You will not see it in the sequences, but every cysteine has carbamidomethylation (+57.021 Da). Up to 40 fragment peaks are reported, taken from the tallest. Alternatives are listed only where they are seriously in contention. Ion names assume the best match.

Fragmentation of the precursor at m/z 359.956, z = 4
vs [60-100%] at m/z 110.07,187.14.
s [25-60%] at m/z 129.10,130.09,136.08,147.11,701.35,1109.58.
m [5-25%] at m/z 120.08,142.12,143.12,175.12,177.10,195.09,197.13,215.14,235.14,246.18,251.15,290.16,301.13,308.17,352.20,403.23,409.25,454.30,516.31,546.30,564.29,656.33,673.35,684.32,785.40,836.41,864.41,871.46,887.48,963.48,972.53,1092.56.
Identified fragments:
* 147.11 = y1
* 246.18 = y2
* 409.25 = y3
* 546.30 = y4
* 972.53 = y8
* 1109.58 = y9
* 215.14 = b2
* 129.10 = y1-18
* 130.09 = y1-17
* 785.40 = y6-17
* 1092.56 = y9-17
* 197.13 = b2-18
* 187.14 = a2
* 195.09 = internal HG
* 251.15 = internal LH
* 301.13 = internal HY
* 308.17 = internal LHG
* 352.20 = internal TLH
* 110.07 = Imm-H
* 136.08 = Imm-Y
First choice: LTLHGLQQHYVK
Match confidence: 99%
PTMs: none
Chemical formula: C66H105N19O17
Theoretical neutral mass: 1435.7936 Da
Cleavages seen: 7 of 11
Protein match: RNA helicase (LOC118274820, A0A2H1VKS8)
Position in protein: 255-266
Order not fixed by the main ion series: L1-T2, G5-Q8

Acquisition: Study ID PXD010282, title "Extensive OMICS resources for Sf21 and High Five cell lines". The study's record names Spodoptera frugiperda and Trichoplusia ni. Conditions of this sample: strain: Sf21; material: cells; extract: tryptic peptides, high pH reversed-phase prefractionated; method: MaxQuant Andromeda peak list, HCD FTMS. Peptides were generated by digestion with trypsin. Fragment peaks have been charge-reduced to 1+ wherever their charge could be determined.